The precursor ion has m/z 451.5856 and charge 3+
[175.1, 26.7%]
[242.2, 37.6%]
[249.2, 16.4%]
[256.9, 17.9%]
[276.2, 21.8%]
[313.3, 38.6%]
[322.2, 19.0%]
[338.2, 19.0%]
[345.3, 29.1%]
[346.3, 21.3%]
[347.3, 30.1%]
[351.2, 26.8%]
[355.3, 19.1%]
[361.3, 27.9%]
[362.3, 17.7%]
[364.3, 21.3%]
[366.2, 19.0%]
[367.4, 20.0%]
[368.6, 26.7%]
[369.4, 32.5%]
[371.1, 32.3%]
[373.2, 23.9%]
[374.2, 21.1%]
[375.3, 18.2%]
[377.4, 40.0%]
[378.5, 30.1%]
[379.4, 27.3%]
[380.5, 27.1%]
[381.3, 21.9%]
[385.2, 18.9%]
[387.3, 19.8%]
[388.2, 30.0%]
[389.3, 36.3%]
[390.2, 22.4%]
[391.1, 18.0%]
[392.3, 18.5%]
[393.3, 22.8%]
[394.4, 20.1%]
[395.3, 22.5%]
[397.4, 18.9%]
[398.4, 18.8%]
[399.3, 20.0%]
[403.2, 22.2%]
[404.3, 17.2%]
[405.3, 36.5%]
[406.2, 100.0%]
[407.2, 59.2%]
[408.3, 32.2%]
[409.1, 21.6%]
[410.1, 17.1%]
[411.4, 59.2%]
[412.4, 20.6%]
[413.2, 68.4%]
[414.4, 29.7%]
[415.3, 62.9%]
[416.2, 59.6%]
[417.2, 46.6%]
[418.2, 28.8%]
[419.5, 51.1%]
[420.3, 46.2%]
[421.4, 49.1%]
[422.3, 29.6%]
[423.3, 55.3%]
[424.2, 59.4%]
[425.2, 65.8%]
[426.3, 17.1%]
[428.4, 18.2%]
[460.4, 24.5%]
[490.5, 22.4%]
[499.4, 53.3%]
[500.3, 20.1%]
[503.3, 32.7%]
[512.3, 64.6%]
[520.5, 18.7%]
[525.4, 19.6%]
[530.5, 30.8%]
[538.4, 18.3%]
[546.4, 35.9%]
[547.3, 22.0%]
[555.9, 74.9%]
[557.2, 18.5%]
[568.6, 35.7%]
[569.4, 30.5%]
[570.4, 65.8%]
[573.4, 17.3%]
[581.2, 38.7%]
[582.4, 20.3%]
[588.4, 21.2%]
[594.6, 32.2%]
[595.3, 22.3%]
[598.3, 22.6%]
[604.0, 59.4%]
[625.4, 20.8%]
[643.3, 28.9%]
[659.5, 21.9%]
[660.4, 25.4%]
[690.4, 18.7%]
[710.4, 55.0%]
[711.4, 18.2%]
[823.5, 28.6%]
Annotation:
- 276.2: y2 +EK
- 413.2: y3 +H
- 512.3: y4 +V
- 625.4: y5 +L
- 313.3: y5^2+
- 499.4: y8^2+ +KDE
- 555.9: y9^2+ +L
- 371.1: y9^3+
- 421.4: b7^2+
- 604.0: b10^2+ +VHE
- 338.2: b3-H2O
Ranking:
  EILKDELVHEK (prob. 0.99)
PTMs: none
Monoisotopic mass: 1351.7347 Da
Backbone bonds with an ion: 7 of 10
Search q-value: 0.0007
Neutral mass: 1351.735 Da

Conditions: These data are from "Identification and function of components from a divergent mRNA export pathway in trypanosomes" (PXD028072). Species sampled: Trypanosoma cruzi Dm28c. Experimental condition: strain: Dm28c; genotype: wild type. Digest: trypsin. Mass spectrometer: LTQ Orbitrap XL ETD. Expect fragment mass errors of up to 0.5 m/z.